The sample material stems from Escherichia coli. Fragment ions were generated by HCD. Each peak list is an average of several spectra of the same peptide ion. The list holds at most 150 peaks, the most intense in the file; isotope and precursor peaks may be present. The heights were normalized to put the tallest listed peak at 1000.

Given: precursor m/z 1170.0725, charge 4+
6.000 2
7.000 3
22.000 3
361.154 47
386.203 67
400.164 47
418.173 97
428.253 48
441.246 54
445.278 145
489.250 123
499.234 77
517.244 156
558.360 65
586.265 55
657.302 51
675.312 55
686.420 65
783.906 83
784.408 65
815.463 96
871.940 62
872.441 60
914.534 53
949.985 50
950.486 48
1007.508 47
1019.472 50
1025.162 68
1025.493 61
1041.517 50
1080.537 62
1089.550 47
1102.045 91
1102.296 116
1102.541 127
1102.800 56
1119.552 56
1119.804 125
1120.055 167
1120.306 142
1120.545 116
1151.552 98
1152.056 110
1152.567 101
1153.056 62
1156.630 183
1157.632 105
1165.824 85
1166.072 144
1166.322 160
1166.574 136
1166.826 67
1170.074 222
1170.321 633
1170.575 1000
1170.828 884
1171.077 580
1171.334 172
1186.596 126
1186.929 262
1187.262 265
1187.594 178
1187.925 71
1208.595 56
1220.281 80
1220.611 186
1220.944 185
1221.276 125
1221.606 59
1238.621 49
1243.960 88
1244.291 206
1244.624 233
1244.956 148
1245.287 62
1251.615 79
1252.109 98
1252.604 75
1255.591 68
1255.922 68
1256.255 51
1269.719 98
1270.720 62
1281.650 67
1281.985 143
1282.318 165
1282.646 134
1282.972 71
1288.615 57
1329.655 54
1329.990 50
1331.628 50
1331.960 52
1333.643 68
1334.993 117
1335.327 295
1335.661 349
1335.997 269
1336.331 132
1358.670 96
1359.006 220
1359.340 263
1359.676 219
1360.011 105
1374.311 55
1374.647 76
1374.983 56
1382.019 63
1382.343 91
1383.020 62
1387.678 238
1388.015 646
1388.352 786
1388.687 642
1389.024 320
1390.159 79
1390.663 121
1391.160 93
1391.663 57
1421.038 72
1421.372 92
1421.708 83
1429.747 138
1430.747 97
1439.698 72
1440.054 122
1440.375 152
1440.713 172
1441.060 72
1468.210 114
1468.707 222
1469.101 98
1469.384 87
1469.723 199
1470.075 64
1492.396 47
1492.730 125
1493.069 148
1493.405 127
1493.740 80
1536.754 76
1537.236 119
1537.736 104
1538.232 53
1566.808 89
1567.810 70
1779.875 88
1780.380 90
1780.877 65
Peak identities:
prec^4 13C2 1170.58
prec^4 13C3 1170.83
y39^3 13C2 1388.35
y39^3 13C 1388.02
y39^3 13C3 1388.69
prec^4 13C 1170.32
y37^3 13C2 1335.66
y37^3 13C 1335.33
y37^3 13C3 1336.00
y33^3 13C2 1187.26
y38^3 13C2 1359.34
y33^3 13C 1186.93
y39^3 1387.68
y35^3 13C2 1244.62
y28^2 13C 1468.71
prec^4 1170.07
y38^3 13C 1359.01
y38^3 13C3 1359.68
y35^3 13C 1244.29
y34^3 13C 1220.61
y34^3 13C2 1220.94
y11 1156.63
y33^3 13C3 1187.59
y43^4 13C2 1120.06
y36^3 13C2 1282.32
prec-NH3^4 13C2 1166.32
b6 517.24
y35^3 13C3 1244.96
y43^3 13C2 1493.07
y4 445.28
prec-NH3^4 13C 1166.07
y36^3 13C 1281.99
y43^4 13C3 1120.31
y13 1429.75
prec-NH3^4 13C3 1166.57
y36^3 13C3 1282.65
y43^3 13C3 1493.41
y33^3 1186.60
y43^4 13C 1119.80
y34^3 13C3 1221.28
y43^3 13C 1492.73
a6 489.25
y26^2 13C 1390.66
y29^2 13C 1537.24
y37^3 1334.99
y28^2 1468.21
y22^2 13C 1152.06
y11 13C 1157.63
y29^2 13C2 1537.74
y22^2 13C2 1152.57
y22^2 1151.55
y12 1269.72
y24^2 13C 1252.11
y13 13C 1430.75
b5 418.17
y7 815.46
y38^3 1358.67
y26^2 13C2 1391.16
y14 1566.81
y35^3 1243.96
prec-NH3^4 1165.82
y14^2 783.91
y34^3 1220.28
y24^2 1251.62
y26^2 1390.16
b6-H2O 499.23
y29^2 1536.75
y24^2 13C2 1252.60
y27^2 1439.70
y14 13C 1567.81
y36^3 1281.65
y14^2 13C 784.41
y5 558.36
y6 686.42
b17^2 871.94
y12 13C 1270.72
y22^2 13C3 1153.06
b17^2 13C 872.44
y26^2 13C3 1391.66
y43^4 1119.55
b7-H2O 586.27
b8 675.31
y29^2 13C3 1538.23
y8 914.53
b8-H2O 657.30
b11 1019.47
b19^2 949.99
b19^2 13C 950.49
y4-NH3 428.25
b4 361.15
y43^3 1492.40
b5-H2O 400.16
Call: AMASGVSAC(+57.02)LATPFKIHGVNYSISSAC(+57.02)ATSAHC(+57.02)IGNAVEQIQLGK (99%)
Modified residues: carbamidomethylation on C9, carbamidomethylation on C27 and carbamidomethylation on C33; Calculated monoisotopic mass: 4676.2608 Da; Intensity explained: 74%; Protein: 3-oxoacyl-[acyl-carrier-protein] synthase 1 (fabB, P0A953); Protein positions: 137-181; Organism: Escherichia coli